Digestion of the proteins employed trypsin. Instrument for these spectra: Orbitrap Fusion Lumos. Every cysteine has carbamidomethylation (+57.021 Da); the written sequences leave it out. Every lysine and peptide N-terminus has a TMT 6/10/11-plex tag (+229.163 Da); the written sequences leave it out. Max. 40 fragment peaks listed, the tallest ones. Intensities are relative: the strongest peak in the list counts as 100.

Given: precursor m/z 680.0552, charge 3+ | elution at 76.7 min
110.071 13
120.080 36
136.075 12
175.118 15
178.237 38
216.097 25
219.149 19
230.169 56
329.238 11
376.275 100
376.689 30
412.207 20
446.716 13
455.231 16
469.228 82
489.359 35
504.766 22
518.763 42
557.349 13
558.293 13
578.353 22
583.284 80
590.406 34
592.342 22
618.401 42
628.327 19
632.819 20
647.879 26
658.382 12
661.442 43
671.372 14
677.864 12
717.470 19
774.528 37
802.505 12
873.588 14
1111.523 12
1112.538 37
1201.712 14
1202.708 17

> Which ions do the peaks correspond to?
376.28: y1 +K, 489.36: y2 +L, 590.41: y3 +T, 661.44: y4 +A, 774.53: y5 +I, 873.59: y6 +V, 592.34: b4, 376.69: b5²⁺ +C, 412.21: b6²⁺ +A, 469.23: b7²⁺ +N, 518.76: b8²⁺ +V, 583.28: b9²⁺ +E, 632.82: b10²⁺ +V, 110.07: immonium H, 230.17: intact tag

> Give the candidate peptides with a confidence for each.
AGPHCANVEVIATLK, 99%

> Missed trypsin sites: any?
No site was missed.

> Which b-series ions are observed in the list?
b4, b5, b6, b7, b8, b9 and b10.

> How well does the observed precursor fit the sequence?
Calc. m/z 680.0555, error -0.4 ppm.